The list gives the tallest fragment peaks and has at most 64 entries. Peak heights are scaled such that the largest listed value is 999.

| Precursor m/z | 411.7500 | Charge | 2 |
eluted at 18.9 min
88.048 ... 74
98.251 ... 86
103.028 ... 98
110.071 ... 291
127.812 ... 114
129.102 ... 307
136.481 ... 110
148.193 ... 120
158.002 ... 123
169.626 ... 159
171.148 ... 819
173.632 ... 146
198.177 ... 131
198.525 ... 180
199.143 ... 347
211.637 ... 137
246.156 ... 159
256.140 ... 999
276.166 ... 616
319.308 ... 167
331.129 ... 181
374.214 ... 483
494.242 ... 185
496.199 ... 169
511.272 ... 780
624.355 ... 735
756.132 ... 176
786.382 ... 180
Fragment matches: {"256.140": "y4 2+", "171.148": "a2", "511.272": "y4", "624.355": "y5", "374.214": "y3", "199.143": "b2", "110.071": "immonium H", "494.242": "y4-NH3", "246.156": "y2"}
Candidate: VVIHQAR (prob. 95%)
Modifications: none; Share of listed intensity explained: 59%; From protein: Candidate beta-glycosyltransferase Glycosyltransferase family 2 protein (Fjoh_0111, A5FNR4); Location: 194-200; Neutral mass: 821.485 Da; Residues whose order the peaks leave open: A6-R7

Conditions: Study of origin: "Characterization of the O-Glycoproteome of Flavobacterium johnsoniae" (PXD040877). The analysed material came from Flavobacterium johnsoniae UW101. Digestion was done with trypsin. Acquisition instrument: Orbitrap Fusion Lumos.